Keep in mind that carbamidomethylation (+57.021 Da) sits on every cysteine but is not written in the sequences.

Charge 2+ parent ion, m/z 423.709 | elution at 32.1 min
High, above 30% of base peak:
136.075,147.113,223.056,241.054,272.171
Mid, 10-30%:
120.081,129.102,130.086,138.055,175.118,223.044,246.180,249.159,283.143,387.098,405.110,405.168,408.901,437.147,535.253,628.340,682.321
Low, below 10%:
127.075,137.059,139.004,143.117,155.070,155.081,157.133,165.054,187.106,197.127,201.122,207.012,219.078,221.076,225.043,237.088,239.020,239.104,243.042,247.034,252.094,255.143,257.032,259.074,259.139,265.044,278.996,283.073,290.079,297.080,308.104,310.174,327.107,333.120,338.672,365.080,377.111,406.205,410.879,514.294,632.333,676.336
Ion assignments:
  175.118 y1
  272.171 y2
  514.294 y4
  628.340 y5
  219.078 b2
  333.120 b3
  255.143 y2-17
  155.081 b2-64
Leading candidate: AM[Oxidation]NLEPR (45%)

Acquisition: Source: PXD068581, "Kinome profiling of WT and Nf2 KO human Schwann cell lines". This one is from Homo sapiens. Experimental condition: strain: hTERT ipn02.3 2lambda Schwann cell line; material: cultured Schwann cells; genotype: NF2 knockout; clone: NF2 knockout clone 3; medium: DMEM with 10% fetal bovine serum; extract: multiplexed kinase inhibitor bead (MIB) enrichment. Digestion of the proteins employed trypsin. How were the spectra acquired? On Q Exactive HF, using HCD.